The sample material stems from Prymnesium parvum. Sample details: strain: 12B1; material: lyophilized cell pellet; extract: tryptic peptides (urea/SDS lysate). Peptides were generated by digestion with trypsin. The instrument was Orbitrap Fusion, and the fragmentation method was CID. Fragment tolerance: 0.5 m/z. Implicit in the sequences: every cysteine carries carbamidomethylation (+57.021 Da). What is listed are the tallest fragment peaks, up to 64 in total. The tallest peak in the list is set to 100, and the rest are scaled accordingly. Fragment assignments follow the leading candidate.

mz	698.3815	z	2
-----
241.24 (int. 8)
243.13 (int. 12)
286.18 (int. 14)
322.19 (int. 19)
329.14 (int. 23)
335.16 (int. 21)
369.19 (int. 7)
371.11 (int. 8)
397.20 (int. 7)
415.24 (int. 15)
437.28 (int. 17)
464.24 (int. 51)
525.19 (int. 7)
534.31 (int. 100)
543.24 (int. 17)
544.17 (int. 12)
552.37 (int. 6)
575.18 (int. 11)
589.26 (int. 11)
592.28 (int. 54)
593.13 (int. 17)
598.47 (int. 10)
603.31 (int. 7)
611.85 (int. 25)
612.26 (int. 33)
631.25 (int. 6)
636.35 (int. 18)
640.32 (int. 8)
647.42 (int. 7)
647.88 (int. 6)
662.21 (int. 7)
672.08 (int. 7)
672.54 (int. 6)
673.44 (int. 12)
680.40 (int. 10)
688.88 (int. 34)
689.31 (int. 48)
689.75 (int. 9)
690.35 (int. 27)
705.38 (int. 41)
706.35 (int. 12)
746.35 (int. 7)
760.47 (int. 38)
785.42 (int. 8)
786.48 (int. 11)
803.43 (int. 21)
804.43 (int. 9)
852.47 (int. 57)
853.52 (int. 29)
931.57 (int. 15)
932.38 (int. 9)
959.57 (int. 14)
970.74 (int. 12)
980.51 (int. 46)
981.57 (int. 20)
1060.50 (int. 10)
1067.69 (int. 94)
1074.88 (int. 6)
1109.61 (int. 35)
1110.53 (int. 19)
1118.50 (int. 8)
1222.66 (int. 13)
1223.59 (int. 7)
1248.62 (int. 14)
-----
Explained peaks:
ion	m/z
y2	322.19
b3	329.14
y3	437.28
y9(2+)	534.31
y10(2+)	598.47
b6	636.35
precursor-H2O(2+)	689.31
y6	760.47
a9	931.57
b9	959.57
y9	1067.69
Peptide matches:
- AEQPPLPLIDFR (very strong)
Mods: none
Formula: C65H102N16O18
Monoisotopic mass: 1394.7558 Da
Matched intensity: 31%
Bond coverage: 5 of 11
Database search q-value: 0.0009
Taxon: Prymnesium parvum
Residues the ladder does not order: A1-E2, P4-L6, P7-I9, F11-R12